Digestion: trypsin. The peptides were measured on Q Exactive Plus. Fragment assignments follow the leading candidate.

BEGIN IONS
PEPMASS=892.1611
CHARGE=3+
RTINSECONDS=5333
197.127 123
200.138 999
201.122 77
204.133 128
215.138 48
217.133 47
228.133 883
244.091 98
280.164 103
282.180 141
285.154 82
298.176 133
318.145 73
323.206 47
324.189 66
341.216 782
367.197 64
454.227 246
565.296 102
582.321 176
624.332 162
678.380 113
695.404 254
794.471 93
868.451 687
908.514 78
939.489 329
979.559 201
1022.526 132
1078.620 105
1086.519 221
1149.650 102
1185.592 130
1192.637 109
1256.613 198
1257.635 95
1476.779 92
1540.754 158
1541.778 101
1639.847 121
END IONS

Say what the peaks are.
y2 +GK at 204.133; y3 +Y at 367.197; y4 +S at 454.227; y6 +GL at 624.332; y8 +PF at 868.451; y9 +A at 939.489; y10 +M[Oxidation] at 1086.519; y11 +V at 1185.592; y17 at 1639.847; b2 +NL at 228.133; b3 +I at 341.216; y10-CH4SO at 1022.526; y12-CH4SO at 1192.637; y16-CH4SO at 1476.779; b3-H2O at 323.206; b3-NH3 at 324.189; a2 at 200.138; int PV at 197.127; int VT at 201.122; int TL at 215.138; int PVT-H2O at 280.164; int LGN at 285.154; int PVT at 298.176; int AVM[Oxidation] at 318.145; int PVTLGN at 582.321

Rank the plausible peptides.
  NLIPVTLGNIVGGAVAVM[Oxidation]APFGLSYGK, probability 0.98

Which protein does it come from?
Uncharacterized protein (PTTT1_LOCUS9680, A0A8J9SXW6), residues 55 to 81.

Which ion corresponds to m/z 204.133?
Identity of m/z 204.133: y2 - the last 2 residues (GK), charge 1+.

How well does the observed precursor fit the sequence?
From the calculated m/z, 892.1594, an error of +1.9 ppm follows.

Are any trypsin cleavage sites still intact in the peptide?
Zero.